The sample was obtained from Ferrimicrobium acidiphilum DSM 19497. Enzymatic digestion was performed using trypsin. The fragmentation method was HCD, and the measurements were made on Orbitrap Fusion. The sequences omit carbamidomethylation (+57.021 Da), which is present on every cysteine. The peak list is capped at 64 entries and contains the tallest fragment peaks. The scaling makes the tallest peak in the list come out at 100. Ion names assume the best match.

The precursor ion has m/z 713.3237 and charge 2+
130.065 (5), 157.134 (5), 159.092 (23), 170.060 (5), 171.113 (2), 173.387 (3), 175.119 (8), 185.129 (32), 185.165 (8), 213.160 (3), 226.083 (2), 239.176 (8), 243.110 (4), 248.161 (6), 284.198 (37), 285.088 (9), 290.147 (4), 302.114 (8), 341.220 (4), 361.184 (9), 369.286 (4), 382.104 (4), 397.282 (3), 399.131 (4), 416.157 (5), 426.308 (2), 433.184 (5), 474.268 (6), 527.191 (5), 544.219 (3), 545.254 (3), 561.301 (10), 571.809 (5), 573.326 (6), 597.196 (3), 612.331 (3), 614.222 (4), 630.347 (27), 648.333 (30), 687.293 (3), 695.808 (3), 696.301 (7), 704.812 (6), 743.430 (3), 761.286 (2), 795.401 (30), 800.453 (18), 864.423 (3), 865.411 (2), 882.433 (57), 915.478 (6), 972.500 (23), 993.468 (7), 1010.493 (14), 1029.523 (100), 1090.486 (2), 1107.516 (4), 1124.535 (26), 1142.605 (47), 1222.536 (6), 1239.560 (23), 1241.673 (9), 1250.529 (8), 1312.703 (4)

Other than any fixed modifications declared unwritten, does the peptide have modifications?
No, nothing to report.

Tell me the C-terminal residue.
Residue: arginine (R).

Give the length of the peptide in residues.
A total of 12 residues.

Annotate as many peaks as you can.
175.119 = y1 +R; 290.147 = y2 +D; 361.184 = y3 +A; 474.268 = y4 +L; 561.301 = y5 +S; 648.333 = y6 +S; 795.401 = y7 +F; 882.433 = y8 +S; 1010.493 = y9 +Q; 1124.535 = y10 +N; 1239.560 = y11 +D; 302.114 = b2 +WD; 416.157 = b3 +N; 544.219 = b4 +Q; 864.423 = y8-18; 865.411 = y8-17; 993.468 = y9-17; 1107.516 = y10-17; 1222.536 = y11-17; 399.131 = b3-17; 527.191 = b4-17; 614.222 = b5-17; 761.286 = b6-17; 704.812 = precursor-17^2; 243.110 = int. NQ; 159.092 = W immonium

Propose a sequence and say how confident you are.
WDNQSFSSLADR 99%
Likely interfering peptide: IAVIGGDGIGPEVTK/2 at m/z 713.40, with 185.129 = b2; 248.161 = y2; 284.198 = b3; 397.282 = b4; 573.326 = y5; 630.347 = y6; 743.430 = y7; 800.453 = y8; 915.478 = y9; 972.500 = y10; 1029.523 = y11; 1142.605 = y12; 1241.673 = y13